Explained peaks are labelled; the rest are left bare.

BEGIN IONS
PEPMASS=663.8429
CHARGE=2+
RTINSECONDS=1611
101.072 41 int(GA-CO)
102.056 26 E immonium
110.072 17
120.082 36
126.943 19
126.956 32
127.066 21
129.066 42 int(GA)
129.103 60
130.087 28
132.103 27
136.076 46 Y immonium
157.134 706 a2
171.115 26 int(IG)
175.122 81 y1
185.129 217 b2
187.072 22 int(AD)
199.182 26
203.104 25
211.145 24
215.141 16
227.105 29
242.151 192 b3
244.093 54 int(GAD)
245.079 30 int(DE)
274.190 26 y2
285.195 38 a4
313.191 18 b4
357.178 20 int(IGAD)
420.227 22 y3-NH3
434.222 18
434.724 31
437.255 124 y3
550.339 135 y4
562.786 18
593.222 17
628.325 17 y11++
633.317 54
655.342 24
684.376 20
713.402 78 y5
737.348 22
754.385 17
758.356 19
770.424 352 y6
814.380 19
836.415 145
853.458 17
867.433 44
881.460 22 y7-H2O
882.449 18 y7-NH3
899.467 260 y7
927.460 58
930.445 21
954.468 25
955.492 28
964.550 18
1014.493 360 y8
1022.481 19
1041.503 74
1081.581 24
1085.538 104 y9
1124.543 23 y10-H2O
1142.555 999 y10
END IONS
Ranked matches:
1. AIGADEGYIYVR (99%)
Modifications: none; Monoisotopic mass: 1325.6616 Da; Error: +7.3 ppm; Cleavages seen: 11 of 11; Protein match: NADH-quinone oxidoreductase subunit F (SAMN02745219_02957, A0A1M6KRM0); Measured neutral mass: 1325.671 Da; Cleavage: one end was not made by the enzyme; Order not fixed by the main ion series: none

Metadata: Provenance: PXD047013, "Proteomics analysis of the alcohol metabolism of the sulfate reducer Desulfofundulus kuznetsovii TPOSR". The sample was sourced from Desulfofundulus sp. TPOSR. Protease: trypsin. Instrument: Orbitrap Exploris 480 (fragmentation by HCD).